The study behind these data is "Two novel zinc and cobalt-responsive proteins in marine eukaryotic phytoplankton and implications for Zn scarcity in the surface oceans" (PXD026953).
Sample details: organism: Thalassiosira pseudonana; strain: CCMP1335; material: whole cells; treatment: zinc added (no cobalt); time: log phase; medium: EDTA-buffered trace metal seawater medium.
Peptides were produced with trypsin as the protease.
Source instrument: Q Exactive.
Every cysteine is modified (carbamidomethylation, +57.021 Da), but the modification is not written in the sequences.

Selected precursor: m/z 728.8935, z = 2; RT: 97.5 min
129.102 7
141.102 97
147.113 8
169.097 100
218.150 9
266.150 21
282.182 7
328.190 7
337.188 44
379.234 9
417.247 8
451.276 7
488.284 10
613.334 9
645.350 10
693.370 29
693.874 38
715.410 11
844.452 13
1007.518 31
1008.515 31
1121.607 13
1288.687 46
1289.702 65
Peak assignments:
169.097	b2
141.102	a2
1289.702	y14 iso1
1288.687	y14
337.188	b4
693.874	y15(2+) iso1
1008.515	y11 iso1
1007.518	y11
693.370	y15(2+)
266.150	b3
844.452	y10
715.410	y9
488.284	y6
379.234	int. PPAI
613.334	b6
218.150	y2
417.247	y5
147.113	y1
282.182	int. PAI
129.102	y1-H2O
First choice: APPAIYEGAVAAGAAK
Estimated confidence: near certain
PTMs: none; Molecular formula: C66H105N17O20; Error: +0.2 ppm; Explained intensity: 94%; Order not shown by the fragments: G8-V10, A12-A14